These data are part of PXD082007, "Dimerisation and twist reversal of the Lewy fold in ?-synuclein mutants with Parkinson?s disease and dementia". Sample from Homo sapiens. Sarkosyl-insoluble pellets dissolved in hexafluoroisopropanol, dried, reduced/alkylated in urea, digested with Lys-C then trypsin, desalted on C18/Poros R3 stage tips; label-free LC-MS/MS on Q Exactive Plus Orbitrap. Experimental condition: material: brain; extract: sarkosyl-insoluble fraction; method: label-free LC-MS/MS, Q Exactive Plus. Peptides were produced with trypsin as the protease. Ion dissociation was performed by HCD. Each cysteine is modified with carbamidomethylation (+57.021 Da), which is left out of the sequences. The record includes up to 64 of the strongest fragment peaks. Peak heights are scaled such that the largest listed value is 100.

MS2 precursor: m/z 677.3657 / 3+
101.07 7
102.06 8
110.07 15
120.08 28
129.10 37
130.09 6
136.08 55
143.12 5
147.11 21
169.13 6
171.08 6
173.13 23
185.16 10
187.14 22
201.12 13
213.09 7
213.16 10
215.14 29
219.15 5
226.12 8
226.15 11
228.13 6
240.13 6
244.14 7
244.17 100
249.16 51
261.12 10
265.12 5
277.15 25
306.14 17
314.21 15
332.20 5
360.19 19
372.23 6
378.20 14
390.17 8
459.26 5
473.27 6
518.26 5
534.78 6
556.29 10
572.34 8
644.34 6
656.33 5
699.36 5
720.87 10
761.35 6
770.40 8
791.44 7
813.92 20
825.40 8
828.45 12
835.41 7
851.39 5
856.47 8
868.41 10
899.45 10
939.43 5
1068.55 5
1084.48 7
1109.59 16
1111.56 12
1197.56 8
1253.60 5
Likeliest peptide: LYTLVLTDPDAPSR[Deamidated]KDPK
Conf.: 25%
Competing matches: none
Peaks accounted for:
101.07 7 ?
102.06 8 ?
110.07 15 ?
120.08 28 ?
129.10 37 y1-H2O
130.09 6 y1-NH3
136.08 55 imm Y
143.12 5 ?
147.11 21 y1
169.13 6 ?
171.08 6 ?
173.13 23 ?
185.16 10 internal LV-CO
187.14 22 internal TL-CO
201.12 13 ?
213.09 7 internal DP
213.16 10 internal LV
215.14 29 internal TL
219.15 5 ?
226.12 8 ?
226.15 11 y2-H2O
228.13 6 ?
240.13 6 ?
244.14 7 ?
244.17 100 y2
249.16 51 a2
261.12 10 ?
265.12 5 internal YT
277.15 25 b2
306.14 17 ?
314.21 15 internal TLV
332.20 5 ?
360.19 19 b3-H2O
372.23 6 ?
378.20 14 b3
390.17 8 ?
459.26 5 ?
473.27 6 b4-H2O
518.26 5 ?
534.78 6 ?
556.29 10 y10++
572.34 8 b5-H2O
644.34 6 ?
656.33 5 ?
699.36 5 ?
720.87 10 y13++
761.35 6 ?
770.40 8 y14++
791.44 7 ?
813.92 20 ?
825.40 8 ?
828.45 12 y7
835.41 7 ?
851.39 5 ?
856.47 8 ?
868.41 10 ?
899.45 10 ?
939.43 5 ?
1068.55 5 ?
1084.48 7 ?
1109.59 16 ?
1111.56 12 y10
1197.56 8 ?
1253.60 5 ?